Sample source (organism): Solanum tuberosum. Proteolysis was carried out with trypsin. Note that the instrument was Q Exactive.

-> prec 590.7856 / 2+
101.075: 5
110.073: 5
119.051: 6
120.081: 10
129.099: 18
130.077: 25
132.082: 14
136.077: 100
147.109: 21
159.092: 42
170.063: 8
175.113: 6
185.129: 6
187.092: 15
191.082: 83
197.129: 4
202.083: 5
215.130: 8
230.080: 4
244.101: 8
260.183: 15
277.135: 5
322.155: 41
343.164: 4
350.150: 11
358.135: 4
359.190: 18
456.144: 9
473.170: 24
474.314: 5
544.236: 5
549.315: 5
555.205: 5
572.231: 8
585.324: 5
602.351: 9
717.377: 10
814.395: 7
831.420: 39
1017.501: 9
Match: YWNDQDVLK, 98%
Mods: none; Chemical formula: C54H77N13O17; Theoretical neutral mass: 1179.5560 Da; Error: +0.5 ppm; Explained intensity: 47%; Order not fixed by the main ion series: Q5-K9
Assigned peaks: 602.351 [y5], 717.377 [y6], 359.190 [y6++], 831.420 [y7], 1017.501 [y8], 350.150 [b2], 585.324 [y5-NH3], 814.395 [y7-NH3], 322.155 [a2], 343.164 [internal QDV], 358.135 [internal NDQ], 136.077 [immonium Y], 159.092 [immonium W]